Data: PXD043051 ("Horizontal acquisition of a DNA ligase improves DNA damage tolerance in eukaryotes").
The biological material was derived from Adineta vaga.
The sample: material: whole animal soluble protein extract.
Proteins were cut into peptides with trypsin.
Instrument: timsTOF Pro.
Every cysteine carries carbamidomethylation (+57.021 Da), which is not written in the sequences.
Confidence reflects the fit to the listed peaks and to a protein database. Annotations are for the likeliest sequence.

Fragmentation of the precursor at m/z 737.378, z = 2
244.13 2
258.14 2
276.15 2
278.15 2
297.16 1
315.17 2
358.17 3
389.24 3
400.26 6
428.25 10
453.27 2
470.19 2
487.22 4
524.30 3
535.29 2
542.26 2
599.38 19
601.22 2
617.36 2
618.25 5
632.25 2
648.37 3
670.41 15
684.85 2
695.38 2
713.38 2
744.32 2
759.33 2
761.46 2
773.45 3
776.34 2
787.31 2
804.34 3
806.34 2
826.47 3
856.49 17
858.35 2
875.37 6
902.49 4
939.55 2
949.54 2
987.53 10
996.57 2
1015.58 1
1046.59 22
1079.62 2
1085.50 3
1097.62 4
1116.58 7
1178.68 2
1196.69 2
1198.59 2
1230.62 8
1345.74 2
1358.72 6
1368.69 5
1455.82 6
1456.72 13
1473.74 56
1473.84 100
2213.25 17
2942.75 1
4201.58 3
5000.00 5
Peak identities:
276.15 y2 +EK
389.24 y3 +L
599.38 y5 +PL
670.41 y6 +A
856.49 y7 +W
987.53 y8 +M
1116.58 y9 +E
1230.62 y10 +N
1358.72 y11 +K
244.13 b2 +DK
358.17 b3 +N
487.22 b4 +E
618.25 b5 +M
804.34 b6 +W
875.37 b7 +A
1085.50 b9 +PL
1198.59 b10 +L
258.14 y2-H2O
470.19 b4-NH3
601.22 b5-NH3
787.31 b6-NH3
858.35 b7-NH3
776.34 a6
1473.74 p
453.27 PLLE internal
Peptide matches:
* DKNEMWAPLLEK [firm, 99%]
Chemical formula: C66H104N16O20S; Intensity explained: 42%; Bonds covered: 9 of 11; Observed mass: 1472.741 Da
Probably co-isolated: KGEIPTSILGTVMK, 2+, precursor 737.42. Ions: y2 278.15, b3 315.17, b4 428.25, y5 535.29, y6 648.37, b7 713.38, y7 761.46, b8 826.47, b9 939.55, y9 949.54, b10 996.57, y10 1046.59, b11 1097.62, b12 1196.69, y13 1345.74